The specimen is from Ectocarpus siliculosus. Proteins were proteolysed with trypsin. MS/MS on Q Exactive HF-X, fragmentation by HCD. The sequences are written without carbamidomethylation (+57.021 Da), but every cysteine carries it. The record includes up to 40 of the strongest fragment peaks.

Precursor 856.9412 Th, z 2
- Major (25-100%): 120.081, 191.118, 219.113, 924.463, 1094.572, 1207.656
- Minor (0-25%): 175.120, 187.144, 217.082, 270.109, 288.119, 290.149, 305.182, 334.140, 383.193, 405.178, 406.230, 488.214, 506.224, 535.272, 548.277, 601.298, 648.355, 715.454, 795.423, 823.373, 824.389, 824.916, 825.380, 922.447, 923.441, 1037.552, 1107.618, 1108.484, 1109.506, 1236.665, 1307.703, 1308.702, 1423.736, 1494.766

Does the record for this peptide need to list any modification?
No reportable modification.

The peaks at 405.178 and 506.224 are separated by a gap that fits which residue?
It works out to 101.046, which fits threonine (T) (residue mass 101.048).

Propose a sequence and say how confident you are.
AFADTLGIEFLETSAK
Chance of being right: 99%

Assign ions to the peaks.
120.081 F immonium
191.118 a2
217.082 int. DT
219.113 b2
270.109 int. ADT-H2O
288.119 int. ADT
290.149 b3
305.182 y3
334.140 int. FAD
405.178 b4
406.230 y4
488.214 b5-H2O
506.224 b5
535.272 y5
601.298 b6-H2O
648.355 y6
795.423 y7
924.463 y8
1037.552 y9
1094.572 y10
1207.656 y11
1308.702 y12
1423.736 y13
1494.766 y14

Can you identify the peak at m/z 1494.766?
The signal at m/z 1494.766 is annotated y14: the last 14 residues (ADTLGIEFLETSAK), charge 1+.